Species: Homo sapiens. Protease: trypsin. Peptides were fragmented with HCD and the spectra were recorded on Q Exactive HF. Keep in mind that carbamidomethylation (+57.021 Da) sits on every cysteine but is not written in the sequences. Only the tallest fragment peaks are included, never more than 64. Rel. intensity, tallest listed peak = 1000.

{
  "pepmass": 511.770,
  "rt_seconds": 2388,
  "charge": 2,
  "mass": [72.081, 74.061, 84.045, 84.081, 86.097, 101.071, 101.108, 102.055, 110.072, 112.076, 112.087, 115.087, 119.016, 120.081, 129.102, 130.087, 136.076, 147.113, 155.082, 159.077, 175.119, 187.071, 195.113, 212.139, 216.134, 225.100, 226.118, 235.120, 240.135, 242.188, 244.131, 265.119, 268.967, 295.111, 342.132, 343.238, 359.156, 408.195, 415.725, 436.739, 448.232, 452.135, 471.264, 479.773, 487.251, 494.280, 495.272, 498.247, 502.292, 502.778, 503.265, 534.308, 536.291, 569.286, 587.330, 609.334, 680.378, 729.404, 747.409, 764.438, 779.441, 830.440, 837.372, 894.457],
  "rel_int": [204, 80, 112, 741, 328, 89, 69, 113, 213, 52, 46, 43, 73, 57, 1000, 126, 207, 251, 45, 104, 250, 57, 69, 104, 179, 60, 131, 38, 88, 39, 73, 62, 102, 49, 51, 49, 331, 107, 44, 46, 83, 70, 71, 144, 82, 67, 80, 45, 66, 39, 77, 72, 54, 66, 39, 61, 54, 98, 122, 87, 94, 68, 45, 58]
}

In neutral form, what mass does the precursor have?
With 1.00728 as the proton mass, (m/z − 1.00728) × 2 = 1021.525 Da.

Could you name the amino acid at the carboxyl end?
The residue is aspartate (D).

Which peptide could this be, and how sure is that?
KM[+15.9949]FLKPQD - 98%

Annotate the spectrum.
{"84.045": "immonium Q-NH3", "84.081": "immonium K-NH3", "86.097": "immonium L/I", "101.071": "immonium Q", "101.108": "a(1)", "120.081": "immonium F", "212.139": "b(2)-CH4SO", "235.120": "y(4)-H2O++", "244.131": "y(4)++", "342.132": "y(3)-NH3", "359.156": "y(3)", "436.739": "b(7)-NH3++", "479.773": "p-CH4SO++", "487.251": "y(4)", "503.265": "p-NH3++", "536.291": "b(4)", "729.404": "y(6)-H2O", "747.409": "y(6)", "830.440": "y(7)-CH4SO", "894.457": "y(7)"}

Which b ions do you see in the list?
b4.

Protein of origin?
M-phase phosphoprotein 6 (MPHOSPH6, Q99547), residues 153 to 160.

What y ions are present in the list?
y3, y4, y6 and y7.

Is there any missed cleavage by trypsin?
1 left uncut: after K1.